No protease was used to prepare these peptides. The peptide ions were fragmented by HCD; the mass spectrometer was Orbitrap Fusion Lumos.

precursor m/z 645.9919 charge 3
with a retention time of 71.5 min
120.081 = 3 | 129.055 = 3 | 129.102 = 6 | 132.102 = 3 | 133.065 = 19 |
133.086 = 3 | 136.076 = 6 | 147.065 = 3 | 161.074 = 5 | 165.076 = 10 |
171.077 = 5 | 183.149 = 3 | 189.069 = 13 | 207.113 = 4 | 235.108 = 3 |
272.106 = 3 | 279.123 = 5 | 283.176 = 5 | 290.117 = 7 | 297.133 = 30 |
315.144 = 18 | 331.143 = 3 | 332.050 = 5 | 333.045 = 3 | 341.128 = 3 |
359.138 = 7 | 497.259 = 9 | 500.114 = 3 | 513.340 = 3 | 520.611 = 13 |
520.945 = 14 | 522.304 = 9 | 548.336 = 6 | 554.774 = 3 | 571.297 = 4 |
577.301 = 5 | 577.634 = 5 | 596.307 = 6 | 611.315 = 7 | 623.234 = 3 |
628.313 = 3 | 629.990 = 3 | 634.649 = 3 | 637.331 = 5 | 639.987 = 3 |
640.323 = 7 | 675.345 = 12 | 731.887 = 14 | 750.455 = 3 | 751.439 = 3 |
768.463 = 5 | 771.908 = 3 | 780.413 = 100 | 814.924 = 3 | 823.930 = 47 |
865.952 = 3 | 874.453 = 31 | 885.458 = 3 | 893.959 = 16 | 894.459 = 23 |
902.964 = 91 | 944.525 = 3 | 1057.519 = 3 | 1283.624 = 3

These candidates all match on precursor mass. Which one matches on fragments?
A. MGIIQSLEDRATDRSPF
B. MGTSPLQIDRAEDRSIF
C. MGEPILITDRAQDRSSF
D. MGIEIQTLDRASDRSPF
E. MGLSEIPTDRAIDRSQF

Choose B, MGTSPLQIDRAEDRSIF. Matching the b and y ions to the spectrum gives 3 for A, 13 for B, 3 for C, 3 for D and 3 for E.

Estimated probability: 0.99
Marked peaks: 522.304 is y(4) | 637.331 is y(5) | 497.259 is y(8)++ | 554.774 is y(9)++ | 611.315 is y(10)++ | 675.345 is y(11)++ | 731.887 is y(12)++ | 780.413 is y(13)++ | 823.930 is y(14)++ | 874.453 is y(15)++ | 902.964 is y(16)++ | 189.069 is b(2) | 290.117 is b(3) | 814.924 is y(14)-H2O++ | 893.959 is y(16)-H2O++ | 894.459 is y(16)-NH3++ | 272.106 is b(3)-H2O | 359.138 is b(4)-H2O | 161.074 is a(2) | 639.987 is parent-H2O+++ | 640.323 is parent-NH3+++ | 120.081 is immonium F